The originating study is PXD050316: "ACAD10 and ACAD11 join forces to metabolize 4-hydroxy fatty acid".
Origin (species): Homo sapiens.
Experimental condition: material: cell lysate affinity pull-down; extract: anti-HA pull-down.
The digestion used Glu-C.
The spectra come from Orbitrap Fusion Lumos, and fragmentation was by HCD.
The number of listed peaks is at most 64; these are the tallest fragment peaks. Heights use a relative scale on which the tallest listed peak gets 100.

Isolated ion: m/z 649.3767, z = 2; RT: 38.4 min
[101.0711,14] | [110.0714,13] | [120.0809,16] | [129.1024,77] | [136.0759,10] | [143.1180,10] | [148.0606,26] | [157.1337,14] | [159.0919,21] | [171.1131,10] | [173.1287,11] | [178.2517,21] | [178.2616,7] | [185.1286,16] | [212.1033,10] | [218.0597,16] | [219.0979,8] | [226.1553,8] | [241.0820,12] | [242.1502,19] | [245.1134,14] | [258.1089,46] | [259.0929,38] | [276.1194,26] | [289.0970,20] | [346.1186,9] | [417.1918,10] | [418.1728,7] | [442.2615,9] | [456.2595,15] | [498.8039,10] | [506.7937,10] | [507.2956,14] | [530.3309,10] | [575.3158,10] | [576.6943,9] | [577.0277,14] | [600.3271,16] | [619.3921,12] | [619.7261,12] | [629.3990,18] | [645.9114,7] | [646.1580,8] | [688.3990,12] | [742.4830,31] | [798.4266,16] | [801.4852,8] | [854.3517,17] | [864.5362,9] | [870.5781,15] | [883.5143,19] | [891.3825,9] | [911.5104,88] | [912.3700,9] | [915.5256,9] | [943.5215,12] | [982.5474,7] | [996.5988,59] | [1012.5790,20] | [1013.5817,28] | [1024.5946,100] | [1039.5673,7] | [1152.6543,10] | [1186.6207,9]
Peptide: ALTPNLLARTVE
Probability correct: 0.90
Other candidates: none
Chemical formula: C57H100N16O18 | Monoisotopic mass: 1296.7402 Da | Mass error: -1.0 ppm | Matched intensity: 11% | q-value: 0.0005 | Species: Homo sapiens | Neutral mass: 1296.739 Da
Labelled peaks: 148.0606: y1; 157.1337: a2; 185.1286: b2; 506.7937: y9++; 575.3158: y5; 688.3990: y6; 801.4852: y7; 915.5256: y8; 1012.5790: y9